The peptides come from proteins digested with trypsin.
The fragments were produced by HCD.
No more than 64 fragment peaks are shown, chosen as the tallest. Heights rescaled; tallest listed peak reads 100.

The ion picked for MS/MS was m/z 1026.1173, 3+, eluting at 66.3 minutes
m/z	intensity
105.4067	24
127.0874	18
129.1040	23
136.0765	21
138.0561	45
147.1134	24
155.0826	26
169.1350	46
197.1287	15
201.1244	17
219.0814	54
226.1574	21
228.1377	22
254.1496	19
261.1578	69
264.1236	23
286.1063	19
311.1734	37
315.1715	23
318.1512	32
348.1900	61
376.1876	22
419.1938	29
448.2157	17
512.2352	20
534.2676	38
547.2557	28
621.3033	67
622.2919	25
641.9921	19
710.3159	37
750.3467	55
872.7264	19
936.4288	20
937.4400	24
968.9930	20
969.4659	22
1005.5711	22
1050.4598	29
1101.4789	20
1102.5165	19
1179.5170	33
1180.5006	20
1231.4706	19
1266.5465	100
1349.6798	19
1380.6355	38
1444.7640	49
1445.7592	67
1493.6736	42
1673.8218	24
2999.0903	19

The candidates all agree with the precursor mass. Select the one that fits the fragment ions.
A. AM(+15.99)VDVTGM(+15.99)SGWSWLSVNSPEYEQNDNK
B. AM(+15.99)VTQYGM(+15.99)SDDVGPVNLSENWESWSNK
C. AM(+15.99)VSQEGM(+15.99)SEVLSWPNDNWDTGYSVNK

B

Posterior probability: 99%
Peak assignments:
129.10	y1-H2O
136.08	imm Y
147.11	y1
155.08	b2-CH4SO
169.14	internal-PV-CO
197.13	internal-PV
201.12	internal-VT
219.08	b2
228.14	internal-NL
254.15	b3-CH4SO
261.16	y2
311.17	internal-PVN
318.15	b3
348.19	y3
419.19	b4
534.27	y4
547.26	b5
621.30	y5
710.32	b6
750.35	y6
936.43	y7
1050.46	y8
1179.52	y9
1231.47	b11
1266.55	y10
1493.67	y12